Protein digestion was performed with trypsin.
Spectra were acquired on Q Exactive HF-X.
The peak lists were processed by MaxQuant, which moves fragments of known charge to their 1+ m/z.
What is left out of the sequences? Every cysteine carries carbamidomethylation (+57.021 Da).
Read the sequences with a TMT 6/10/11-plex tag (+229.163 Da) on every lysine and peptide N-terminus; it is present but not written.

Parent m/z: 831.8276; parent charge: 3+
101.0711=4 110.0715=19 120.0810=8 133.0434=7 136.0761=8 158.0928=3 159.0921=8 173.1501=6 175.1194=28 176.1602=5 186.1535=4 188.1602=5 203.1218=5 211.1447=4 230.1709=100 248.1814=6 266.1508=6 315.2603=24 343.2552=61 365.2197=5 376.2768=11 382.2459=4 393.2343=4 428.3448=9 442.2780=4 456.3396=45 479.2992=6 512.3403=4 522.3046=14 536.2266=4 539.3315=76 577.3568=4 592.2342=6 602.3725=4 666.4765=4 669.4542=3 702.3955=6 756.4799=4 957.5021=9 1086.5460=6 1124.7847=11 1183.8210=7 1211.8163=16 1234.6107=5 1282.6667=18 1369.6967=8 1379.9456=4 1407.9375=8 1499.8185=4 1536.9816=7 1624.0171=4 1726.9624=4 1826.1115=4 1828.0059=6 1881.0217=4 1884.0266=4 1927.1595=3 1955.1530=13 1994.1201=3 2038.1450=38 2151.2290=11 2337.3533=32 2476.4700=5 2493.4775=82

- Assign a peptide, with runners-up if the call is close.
  LLPLTKSPVESTTEPPAVR
How sure: confident, 99%

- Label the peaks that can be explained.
  y1-NH3 (158.0928) | y1 (175.1194) | internal-LP (211.1447) | intact tag (230.1709) | internal-PPA (266.1508) | a1 (315.2603) | b1 (343.2552) | internal-PPAV (365.2197) | a2 (428.3448) | y4 (442.2780) | b2 (456.3396) | y5-NH3 (522.3046) | y5 (539.3315) | b4 (666.4765) | internal-PLTK (669.4542) | internal-PLTKS (756.4799) | y9 (957.5021) | y10 (1086.5460) | b6 (1124.7847) | a7 (1183.8210) | b7 (1211.8163) | y12 (1282.6667) | y13 (1369.6967) | a9 (1379.9456) | b9 (1407.9375) | b10 (1536.9816) | b11 (1624.0171) | y14 (1726.9624) | b13 (1826.1115) | y15 (1828.0059) | a14 (1927.1595) | b14 (1955.1530) | y17 (2038.1450) | y18 (2151.2290) | parent (2493.4775)

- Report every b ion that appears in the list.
  b1, b2, b4, b6, b7, b9, b10, b11, b13 and b14.

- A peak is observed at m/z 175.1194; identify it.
  At m/z 175.1194: y1, corresponding to the last residue (R), charge 1+.